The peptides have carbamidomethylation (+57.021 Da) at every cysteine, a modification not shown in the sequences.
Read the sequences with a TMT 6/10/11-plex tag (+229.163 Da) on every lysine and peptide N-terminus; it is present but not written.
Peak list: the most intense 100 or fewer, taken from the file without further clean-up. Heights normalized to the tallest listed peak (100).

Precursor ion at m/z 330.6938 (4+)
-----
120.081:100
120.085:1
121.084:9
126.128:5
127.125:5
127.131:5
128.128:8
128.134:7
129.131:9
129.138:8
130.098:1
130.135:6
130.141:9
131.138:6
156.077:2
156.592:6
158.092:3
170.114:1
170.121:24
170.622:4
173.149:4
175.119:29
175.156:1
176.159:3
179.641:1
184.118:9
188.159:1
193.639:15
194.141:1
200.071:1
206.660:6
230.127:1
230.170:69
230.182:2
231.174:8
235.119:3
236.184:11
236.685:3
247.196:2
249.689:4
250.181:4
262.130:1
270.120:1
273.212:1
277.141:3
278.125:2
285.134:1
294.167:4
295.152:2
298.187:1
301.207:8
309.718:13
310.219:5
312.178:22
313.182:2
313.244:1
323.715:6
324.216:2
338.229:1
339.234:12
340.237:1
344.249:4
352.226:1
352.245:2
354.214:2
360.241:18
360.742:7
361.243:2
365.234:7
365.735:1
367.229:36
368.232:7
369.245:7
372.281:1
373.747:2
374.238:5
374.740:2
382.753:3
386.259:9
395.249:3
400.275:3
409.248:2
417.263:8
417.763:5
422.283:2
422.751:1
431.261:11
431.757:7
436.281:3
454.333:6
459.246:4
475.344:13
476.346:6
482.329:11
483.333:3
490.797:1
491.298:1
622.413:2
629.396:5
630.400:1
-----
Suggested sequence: RLFTNFHR
ID confidence: medium, 75%
Alternative assignments: RIFTNFHR (very low, 25%)
Measured neutral mass: 1318.746 Da
Assigned peaks under the best match: imm. F 120.081, cleaved tag 230.170, y1 175.119, y2 312.178, b1 2+ 193.639, b2-NH3 482.329, b5 2+ 431.261, reporter ion 130.141, imm. F 13C 121.084, reporter ion 129.131, reporter ion 128.128, cleaved tag 13C 231.174, reporter ion 129.138, b4-H2O 2+ 365.234, reporter ion 128.134, b3 2+ 323.715, y2 2+ 156.592, reporter ion 130.135, reporter ion 131.138, reporter ion 126.128, reporter ion 127.125, b3-NH3 629.396, b4 2+ 374.238, reporter ion 127.131, y2-H2O 294.167, y3 459.246, b2 2+ 250.181, y1-NH3 158.092, b2-NH3 13C 483.333, b4 2+ 13C 374.740, y2 13C 313.182, b3 2+ 13C 324.216, y2-NH3 295.152, int(FH) 285.134, y3 2+ 230.127, b4-H2O 2+ 13C 365.735, b3-NH3 13C 630.400, b1 2+ 13C 194.141, b5-NH3 2+ 422.751

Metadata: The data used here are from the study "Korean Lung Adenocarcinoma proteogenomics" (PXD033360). The sample under study is from Homo sapiens. Recorded for this sample: material: lung tissue; clinical group: never-smoker lung adenocarcinoma without EGFR or ALK alteration; extract: tryptic peptides, high-pH reversed-phase fraction, global proteome; fraction: 19. The digesting enzyme was trypsin. Mass spectrometer: Q Exactive. Fragmentation method: HCD.